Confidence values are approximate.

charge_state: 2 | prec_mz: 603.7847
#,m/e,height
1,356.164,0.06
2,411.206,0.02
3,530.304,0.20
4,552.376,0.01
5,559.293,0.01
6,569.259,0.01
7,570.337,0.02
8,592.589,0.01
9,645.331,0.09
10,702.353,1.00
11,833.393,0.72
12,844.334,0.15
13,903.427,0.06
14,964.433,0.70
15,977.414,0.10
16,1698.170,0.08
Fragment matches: {"530.304": "y5", "645.331": "y6 +D", "702.353": "y7 +G", "833.393": "y8 +M", "964.433": "y9 +M", "356.164": "b3-H2O", "844.334": "b8-H2O"}
First choice: EIMMGDNAVAR
ID confidence: 99%
Modified residues: none; Calculated monoisotopic mass: 1205.5533 Da; Intensity explained: 90%; Cleavages seen: 5 of 10; Protein: Phosphopentomutase (deoB, Q18B86); Location: 180-190; Order taken from the database: E1-I2, N7-R11

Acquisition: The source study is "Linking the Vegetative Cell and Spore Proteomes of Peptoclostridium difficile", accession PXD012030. The sample comes from Clostridioides difficile 630. The sample: strain: 630; method: 15N metabolic labelling; ZIC-HILIC fractionation; nanoLC FT-ICR MS/MS. Protease: trypsin.